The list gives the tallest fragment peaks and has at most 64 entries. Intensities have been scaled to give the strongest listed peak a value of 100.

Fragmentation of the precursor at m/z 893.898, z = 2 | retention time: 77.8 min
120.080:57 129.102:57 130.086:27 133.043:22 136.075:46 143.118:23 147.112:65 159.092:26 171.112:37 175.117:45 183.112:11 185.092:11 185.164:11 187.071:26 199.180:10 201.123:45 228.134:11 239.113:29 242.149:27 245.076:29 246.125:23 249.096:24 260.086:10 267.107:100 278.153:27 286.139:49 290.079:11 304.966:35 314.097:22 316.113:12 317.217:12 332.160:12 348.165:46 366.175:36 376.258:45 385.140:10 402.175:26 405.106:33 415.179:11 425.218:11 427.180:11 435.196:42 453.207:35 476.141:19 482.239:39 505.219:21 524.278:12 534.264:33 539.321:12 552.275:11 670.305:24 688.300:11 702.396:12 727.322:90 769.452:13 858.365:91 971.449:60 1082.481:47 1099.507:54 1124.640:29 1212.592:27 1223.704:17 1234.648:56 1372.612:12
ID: VADEC[Carbamidomethyl]IQIMGGMGFMK, almost certain
PTMs: carbamidomethylation on C5
Formula: C75H123N19O23S4
Calculated mass: 1785.7922 Da
Share of listed intensity explained: 46%
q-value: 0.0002
Protein: Very long-chain specific acyl-CoA dehydrogenase, mitochondrial (Acadvl, P50544)
Protein positions: 430-445
Precursor neutral mass: 1785.781 Da
Residues whose order the peaks leave open: V1-A2, G11-M12
Assignments:
  147.112 y1
  278.153 y2
  425.218 y3
  482.239 y4
  670.305 y6
  727.322 y7
  858.365 y8
  971.449 y9
  1099.507 y10
  1212.592 y11
  1372.612 y12
  171.112 b2
  286.139 b3
  415.179 b4
  688.300 b6
  129.102 y1-H2O
  130.086 y1-NH3
  1082.481 y10-NH3
  143.118 a2
  316.113 int. ADE
  405.106 int. DEC[Carbamidomethyl]
  476.141 int. ADEC[Carbamidomethyl]
  120.080 imm. F
  133.043 imm. C(cam)

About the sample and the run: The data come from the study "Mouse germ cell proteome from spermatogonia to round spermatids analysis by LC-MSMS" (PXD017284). Species: Mus musculus. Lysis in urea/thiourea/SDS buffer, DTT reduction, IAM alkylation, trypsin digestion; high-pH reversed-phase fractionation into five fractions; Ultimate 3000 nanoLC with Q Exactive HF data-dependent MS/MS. Recorded for this sample: material: male germ cells; fraction: fraction 3. Protease for the digest: trypsin. The fragmentation method was HCD, and the measurements were made on Q Exactive HF.